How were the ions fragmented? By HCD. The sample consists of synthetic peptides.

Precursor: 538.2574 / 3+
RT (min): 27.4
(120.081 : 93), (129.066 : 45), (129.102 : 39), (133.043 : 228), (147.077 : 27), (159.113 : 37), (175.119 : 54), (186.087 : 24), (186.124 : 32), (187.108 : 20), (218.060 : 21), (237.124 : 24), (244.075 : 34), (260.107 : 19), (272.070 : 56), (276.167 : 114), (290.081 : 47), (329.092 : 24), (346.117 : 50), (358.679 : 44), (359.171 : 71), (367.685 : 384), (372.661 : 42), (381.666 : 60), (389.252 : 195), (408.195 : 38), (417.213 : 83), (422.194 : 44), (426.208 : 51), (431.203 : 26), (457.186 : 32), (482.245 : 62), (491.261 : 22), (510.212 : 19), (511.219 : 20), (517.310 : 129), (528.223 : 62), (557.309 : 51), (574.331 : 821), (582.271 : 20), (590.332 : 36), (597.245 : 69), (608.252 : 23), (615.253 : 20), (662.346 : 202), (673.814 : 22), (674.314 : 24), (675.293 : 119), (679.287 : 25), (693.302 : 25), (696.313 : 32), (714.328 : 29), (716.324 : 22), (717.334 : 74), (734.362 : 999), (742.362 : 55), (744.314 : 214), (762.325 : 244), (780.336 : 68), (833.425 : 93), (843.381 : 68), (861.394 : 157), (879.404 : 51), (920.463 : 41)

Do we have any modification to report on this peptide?
Yep: carbamidomethylation on C2 and carbamidomethylation on C9.

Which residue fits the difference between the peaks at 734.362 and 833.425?
Difference 99.063, in line with valine (V) (residue mass 99.068).

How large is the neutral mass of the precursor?
Taking the proton mass 1.00728 off the m/z and then multiplying by 3 gives 1611.750 Da.

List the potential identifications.
EC(+57.02)GKAFSVC(+57.02)GQLTR (very strong)

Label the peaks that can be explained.
175.12 [y1] | 276.17 [y2] | 389.25 [y3] | 517.31 [y4] | 574.33 [y5] | 734.36 [y6] | 367.69 [y6++] | 833.43 [y7] | 920.46 [y8] | 662.35 [y12++] | 742.36 [y13++] | 290.08 [b2] | 693.30 [b6] | 780.34 [b7] | 879.40 [b8] | 186.12 [y3-H2O++] | 557.31 [y5-NH3] | 717.33 [y6-NH3] | 358.68 [y6-H2O++] | 359.17 [y6-NH3++] | 272.07 [b2-H2O] | 329.09 [b3-H2O] | 457.19 [b4-H2O] | 528.22 [b5-H2O] | 675.29 [b6-H2O] | 762.33 [b7-H2O] | 381.67 [b7-H2O++] | 861.39 [b8-H2O] | 431.20 [b8-H2O++] | 511.22 [b9-H2O++] | 159.11 [internal SV-CO] | 186.09 [internal GQ] | 187.11 [internal SV] | 218.06 [internal C(+57.02)G] | 260.11 [internal VC(+57.02)] | 346.12 [internal C(+57.02)GQ] | 120.08 [immonium F] | 133.04 [immonium C(cam)]